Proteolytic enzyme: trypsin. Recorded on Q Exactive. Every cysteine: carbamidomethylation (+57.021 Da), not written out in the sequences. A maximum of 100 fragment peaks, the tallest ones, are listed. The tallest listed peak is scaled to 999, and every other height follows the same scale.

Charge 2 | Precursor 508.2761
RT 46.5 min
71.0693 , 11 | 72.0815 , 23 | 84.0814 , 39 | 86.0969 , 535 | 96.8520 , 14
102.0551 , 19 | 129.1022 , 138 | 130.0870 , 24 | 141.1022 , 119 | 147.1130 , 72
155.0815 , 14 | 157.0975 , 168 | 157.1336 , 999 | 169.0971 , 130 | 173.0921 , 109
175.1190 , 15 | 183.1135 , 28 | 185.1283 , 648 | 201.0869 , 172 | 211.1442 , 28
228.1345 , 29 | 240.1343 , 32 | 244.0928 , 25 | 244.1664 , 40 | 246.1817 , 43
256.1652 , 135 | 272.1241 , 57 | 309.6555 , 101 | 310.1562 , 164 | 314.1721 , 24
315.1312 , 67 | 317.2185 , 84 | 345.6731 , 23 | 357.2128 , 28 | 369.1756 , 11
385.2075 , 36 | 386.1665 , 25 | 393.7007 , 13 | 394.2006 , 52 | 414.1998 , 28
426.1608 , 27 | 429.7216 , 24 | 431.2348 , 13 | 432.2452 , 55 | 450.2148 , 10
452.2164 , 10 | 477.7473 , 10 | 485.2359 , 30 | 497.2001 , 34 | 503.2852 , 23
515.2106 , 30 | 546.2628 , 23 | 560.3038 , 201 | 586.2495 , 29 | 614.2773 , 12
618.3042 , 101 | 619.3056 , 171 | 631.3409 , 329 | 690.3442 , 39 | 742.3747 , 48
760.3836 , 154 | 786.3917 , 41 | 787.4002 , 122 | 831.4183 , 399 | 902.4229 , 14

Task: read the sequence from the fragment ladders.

The precursor, m/z 508.2761 with charge state 2+, has neutral mass 1014.538 Da.

y ions in order from the C-terminus, measured from water plus a proton (19.018):
y1 147.1130: +128.0952 = K
y2 246.1817: +99.0687 = V
y3 317.2185: +71.0368 = A
y4 432.2452: +115.0267 = D
y5 503.2852: +71.0400 = A
y6 560.3038: +57.0186 = G
y7 631.3409: +71.0371 = A
y8 760.3836: +129.0427 = E
y9 831.4183: +71.0347 = A
Last y ion to MH+: 184.13 = possibly A + L/I

b series, read from the N-terminus, starting from a proton (1.007):
b2 185.1283: +184.1210 = possibly A + L/I
b3 256.1652: +71.0369 = A
b4 385.2075: +129.0423 = E

Sequence with mass gaps: [gap 184.1210]AEAGADAVK.

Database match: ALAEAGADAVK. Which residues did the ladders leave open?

AL accounts for the 184.1210 gap (calc. 184.121).
The whole peptide comes to 1014.535 Da, against 1014.538 measured.

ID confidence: 0.99
Marked peaks:
72.0815 → V immonium
84.0814 → K-NH3 immonium
86.0969 → L/I immonium
102.0551 → E immonium
129.1022 → y1-H2O
130.0870 → y1-NH3
147.1130 → y1
157.1336 → a2
173.0921 → int(AE-CO)
185.1283 → b2
201.0869 → int(AE)
244.0928 → int(GAD)
246.1817 → y2
256.1652 → b3
272.1241 → int(AEA)
314.1721 → int(LAE)
315.1312 → int(AGAD)
317.2185 → y3
357.2128 → a4
385.2075 → b4
432.2452 → y4
503.2852 → y5
560.3038 → y6
631.3409 → y7
742.3747 → y8-H2O
760.3836 → y8
831.4183 → y9
Likely co-fragmented peptide: GVAPAPAGMSR (2+, m/z 507.26): b2 157.0975, y1 175.1190, b3 228.1345, y4 450.2148, y6 618.3042, y8 786.3917